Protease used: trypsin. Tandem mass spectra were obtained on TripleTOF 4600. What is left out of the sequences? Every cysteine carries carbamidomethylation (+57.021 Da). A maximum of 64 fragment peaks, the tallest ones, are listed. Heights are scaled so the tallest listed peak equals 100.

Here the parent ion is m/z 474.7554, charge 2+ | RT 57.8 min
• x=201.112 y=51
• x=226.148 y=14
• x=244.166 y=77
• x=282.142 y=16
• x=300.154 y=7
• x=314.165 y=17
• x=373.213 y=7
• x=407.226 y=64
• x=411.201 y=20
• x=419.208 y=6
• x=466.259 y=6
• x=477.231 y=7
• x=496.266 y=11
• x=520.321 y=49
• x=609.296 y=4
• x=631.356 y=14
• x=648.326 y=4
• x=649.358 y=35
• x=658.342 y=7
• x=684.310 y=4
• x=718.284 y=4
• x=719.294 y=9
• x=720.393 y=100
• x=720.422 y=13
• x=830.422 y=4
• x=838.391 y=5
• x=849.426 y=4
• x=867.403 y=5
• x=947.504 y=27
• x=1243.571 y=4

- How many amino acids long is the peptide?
  It has 8 residues.

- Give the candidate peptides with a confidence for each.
  EVAELYPK
Probability: 99%

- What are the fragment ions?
  244.17: y2; 282.14: b3-H2O; 300.15: b3; 407.23: y3; 520.32: y4; 631.36: y5-H2O; 649.36: y5; 720.39: y6

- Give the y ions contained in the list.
  y2, y3, y4, y5 and y6.

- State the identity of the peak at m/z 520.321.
  m/z 520.321 is assigned as y4, that is, the last 4 residues (LYPK), charge 1+.

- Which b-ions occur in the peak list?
  b3.